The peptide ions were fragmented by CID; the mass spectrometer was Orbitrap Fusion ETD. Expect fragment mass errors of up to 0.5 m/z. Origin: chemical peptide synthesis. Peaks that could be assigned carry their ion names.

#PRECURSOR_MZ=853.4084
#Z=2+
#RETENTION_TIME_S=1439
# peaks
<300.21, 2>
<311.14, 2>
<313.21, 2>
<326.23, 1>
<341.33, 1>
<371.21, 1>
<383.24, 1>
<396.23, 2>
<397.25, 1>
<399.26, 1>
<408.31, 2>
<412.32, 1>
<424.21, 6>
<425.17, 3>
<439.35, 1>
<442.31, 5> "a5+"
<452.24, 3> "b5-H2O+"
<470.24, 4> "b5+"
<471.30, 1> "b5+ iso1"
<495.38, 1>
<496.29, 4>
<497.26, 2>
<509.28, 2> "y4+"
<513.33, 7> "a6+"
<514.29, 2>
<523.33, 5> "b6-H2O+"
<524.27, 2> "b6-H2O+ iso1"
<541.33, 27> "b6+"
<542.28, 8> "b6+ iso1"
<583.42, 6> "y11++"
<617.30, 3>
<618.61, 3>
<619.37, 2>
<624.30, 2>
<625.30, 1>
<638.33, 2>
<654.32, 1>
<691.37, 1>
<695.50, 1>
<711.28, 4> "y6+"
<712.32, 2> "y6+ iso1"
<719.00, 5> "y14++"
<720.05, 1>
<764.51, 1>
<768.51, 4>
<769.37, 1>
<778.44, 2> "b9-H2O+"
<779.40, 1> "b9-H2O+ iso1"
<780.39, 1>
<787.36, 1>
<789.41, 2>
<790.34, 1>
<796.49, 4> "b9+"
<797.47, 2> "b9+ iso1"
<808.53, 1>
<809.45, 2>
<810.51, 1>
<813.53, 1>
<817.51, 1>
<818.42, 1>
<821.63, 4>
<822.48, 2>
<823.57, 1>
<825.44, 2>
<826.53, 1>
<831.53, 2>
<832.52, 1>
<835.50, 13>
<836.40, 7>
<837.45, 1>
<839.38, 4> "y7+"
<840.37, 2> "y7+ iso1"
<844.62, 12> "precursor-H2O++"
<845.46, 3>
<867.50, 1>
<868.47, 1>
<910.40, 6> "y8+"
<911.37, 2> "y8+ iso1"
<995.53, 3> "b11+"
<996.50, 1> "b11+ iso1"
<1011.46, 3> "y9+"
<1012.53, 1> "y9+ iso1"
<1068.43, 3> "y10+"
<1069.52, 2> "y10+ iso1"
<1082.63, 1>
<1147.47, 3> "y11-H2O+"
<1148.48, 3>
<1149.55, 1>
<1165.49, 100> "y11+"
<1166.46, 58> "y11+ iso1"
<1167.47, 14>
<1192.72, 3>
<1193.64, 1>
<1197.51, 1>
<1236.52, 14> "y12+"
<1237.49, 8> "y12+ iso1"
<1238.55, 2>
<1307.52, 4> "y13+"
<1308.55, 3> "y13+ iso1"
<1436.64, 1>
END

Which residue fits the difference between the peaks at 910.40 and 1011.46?
The gap is 101.06, which matches threonine (T), residue mass 101.05.

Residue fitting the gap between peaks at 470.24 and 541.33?
The gap amounts to 71.09; the matching residue is alanine (A) at residue mass 71.04.

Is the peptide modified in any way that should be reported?
The answer is yes: carbamidomethylation on C16.

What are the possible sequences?
  GLVEAAPGTAQSDTTC(+57.02)K, firm, 99%

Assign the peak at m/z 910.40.
The ion observed at m/z 910.40 is y8+. It represents the last 8 residues (AQSDTTCK), charge 1+.

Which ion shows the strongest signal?
Peak at m/z 1165.49, assigned y11+: the last 11 residues (PGTAQSDTTCK), charge 1+.

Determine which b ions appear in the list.
b5, b6, b9 and b11.

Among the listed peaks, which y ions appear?
y4, y6, y7, y8, y9, y10, y11, y12, y13 and y14.